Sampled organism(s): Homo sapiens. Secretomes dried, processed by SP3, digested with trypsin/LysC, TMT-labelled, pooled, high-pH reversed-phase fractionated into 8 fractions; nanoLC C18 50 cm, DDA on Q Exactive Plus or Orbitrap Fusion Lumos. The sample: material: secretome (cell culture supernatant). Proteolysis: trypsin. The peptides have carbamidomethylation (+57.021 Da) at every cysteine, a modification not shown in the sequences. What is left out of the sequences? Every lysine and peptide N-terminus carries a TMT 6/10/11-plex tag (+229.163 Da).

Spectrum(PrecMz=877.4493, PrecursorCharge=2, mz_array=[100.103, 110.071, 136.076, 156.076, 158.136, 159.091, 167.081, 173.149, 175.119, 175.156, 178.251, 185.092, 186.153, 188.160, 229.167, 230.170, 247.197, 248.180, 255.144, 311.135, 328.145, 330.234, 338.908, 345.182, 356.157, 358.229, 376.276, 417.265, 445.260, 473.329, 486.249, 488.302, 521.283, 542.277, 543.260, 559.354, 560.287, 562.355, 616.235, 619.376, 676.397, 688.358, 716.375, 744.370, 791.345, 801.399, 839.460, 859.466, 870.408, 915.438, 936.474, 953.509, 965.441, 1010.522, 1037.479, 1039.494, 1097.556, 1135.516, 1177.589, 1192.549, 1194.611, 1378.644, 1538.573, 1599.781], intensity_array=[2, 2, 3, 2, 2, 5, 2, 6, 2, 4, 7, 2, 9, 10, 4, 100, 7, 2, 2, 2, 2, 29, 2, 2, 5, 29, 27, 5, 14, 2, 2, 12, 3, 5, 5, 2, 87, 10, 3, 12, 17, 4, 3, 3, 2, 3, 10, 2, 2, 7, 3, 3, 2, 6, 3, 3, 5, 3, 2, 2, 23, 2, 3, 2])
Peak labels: cleaved tag at 230.170 | b3 at 560.287 | b1 at 358.229 | a1 at 330.234 | y1 at 376.276 | y9 at 1194.611 | y4 at 676.397 | b2 at 445.260 | y3 at 619.376 | y2 at 562.355 | y5 at 839.460 | b7 at 915.438 | y7 at 1010.522 | internal PSGN at 356.157 | a2 at 417.265 | b3-H2O at 542.277 | immonium W at 159.091 | y8 at 1097.556 | b3-NH3 at 543.260 | a5 at 716.375 | b5 at 744.370 | b6 at 801.399 | b9 at 1135.516 | y6 at 953.509 | y6-NH3 at 936.474 | immonium Y at 136.076 | internal PS at 185.092 | y9-NH3 at 1177.589 | b10 at 1192.549 | internal PS-H2O at 167.081
Peptide call: QSDPSGNYGGWK, 99%
Modified residues: only the fixed ones; Chemical formula: C72[13C]8H118N18[15N]2O24; Precursor error: +0.2 ppm; Intensity explained: 78%; Protein: Proteasome subunit alpha type-4 (PSMA4, P25789); Organism: Homo sapiens; Observed mass: 1752.884 Da; Specificity: one end was not made by the enzyme